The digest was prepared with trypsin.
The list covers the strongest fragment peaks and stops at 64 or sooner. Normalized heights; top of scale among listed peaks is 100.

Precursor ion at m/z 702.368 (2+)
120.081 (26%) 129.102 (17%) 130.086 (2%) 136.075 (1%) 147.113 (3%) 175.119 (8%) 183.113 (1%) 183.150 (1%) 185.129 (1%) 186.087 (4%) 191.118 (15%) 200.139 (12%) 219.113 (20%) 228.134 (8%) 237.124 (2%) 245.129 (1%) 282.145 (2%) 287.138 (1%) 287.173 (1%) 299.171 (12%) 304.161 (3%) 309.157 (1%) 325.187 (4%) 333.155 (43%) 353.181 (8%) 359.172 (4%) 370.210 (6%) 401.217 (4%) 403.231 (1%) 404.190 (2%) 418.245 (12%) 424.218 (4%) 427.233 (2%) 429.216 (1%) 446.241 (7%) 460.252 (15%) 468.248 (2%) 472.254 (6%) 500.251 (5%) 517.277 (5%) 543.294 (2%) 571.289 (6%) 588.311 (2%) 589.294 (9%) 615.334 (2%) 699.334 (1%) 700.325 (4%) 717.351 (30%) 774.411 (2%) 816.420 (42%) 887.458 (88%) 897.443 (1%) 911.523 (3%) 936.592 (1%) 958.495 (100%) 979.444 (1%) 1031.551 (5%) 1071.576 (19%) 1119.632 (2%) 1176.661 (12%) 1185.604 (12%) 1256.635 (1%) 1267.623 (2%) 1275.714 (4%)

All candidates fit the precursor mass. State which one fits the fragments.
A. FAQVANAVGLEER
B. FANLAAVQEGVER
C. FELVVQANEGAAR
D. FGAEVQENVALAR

B, sequence FANLAAVQEGVER. b and y ion matches: 9 for A, 15 for B, 3 for C and 2 for D.

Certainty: 0.99
Peak labels: {"y1": 175.119, "y2": 304.161, "y3": 403.231, "y4": 460.252, "y5": 589.294, "y6": 717.351, "y7": 816.420, "y8": 887.458, "y9": 958.495, "y10": 1071.576, "b2": 219.113, "b3": 333.155, "b4": 446.241, "b5": 517.277, "b6": 588.311, "y2-NH3": 287.138, "y6-NH3": 700.325, "b4-NH3": 429.216, "b5-NH3": 500.251, "b6-NH3": 571.289, "a2": 191.118, "a4": 418.245, "internal LA": 185.129, "internal AN": 186.087, "internal NL-CO": 200.139, "internal NL": 228.134, "internal ANL": 299.171, "internal ANLA": 370.210, "immonium F": 120.081}